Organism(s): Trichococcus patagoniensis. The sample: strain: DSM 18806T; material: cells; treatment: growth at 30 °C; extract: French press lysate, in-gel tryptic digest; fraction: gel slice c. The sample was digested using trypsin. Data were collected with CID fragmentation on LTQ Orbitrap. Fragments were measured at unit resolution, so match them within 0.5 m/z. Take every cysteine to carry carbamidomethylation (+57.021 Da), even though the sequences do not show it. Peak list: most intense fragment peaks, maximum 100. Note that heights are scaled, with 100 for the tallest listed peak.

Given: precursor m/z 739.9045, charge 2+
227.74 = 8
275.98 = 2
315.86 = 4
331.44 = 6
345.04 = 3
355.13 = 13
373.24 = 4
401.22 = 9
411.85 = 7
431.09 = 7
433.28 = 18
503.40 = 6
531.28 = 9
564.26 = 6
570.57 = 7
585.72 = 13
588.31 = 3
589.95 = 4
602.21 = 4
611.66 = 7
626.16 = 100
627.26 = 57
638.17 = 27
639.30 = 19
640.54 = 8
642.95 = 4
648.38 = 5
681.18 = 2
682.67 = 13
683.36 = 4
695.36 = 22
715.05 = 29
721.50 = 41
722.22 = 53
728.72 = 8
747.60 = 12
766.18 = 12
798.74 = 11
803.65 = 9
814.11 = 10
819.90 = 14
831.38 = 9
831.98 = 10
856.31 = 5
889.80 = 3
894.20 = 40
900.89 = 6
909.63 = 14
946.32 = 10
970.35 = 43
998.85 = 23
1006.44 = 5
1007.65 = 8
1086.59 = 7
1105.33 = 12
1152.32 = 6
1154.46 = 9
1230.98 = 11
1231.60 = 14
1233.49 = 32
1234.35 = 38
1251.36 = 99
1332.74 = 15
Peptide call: NIPFLFVTNNATK
Estimated confidence: confident, 99%
Monoisotopic mass: 1477.7929 Da | Measured neutral mass: 1477.794 Da | Order not shown by the fragments: N1-I2, T8-N9, N10-A11
Ions assigned:
315.86,y6-H2O(2+)
433.28,y4
626.16,y11(2+)
648.38,y6
747.60,y7
831.38,b7
894.20,y8
1007.65,y9
1154.46,y10
1231.60,b11
1251.36,y11
1332.74,b12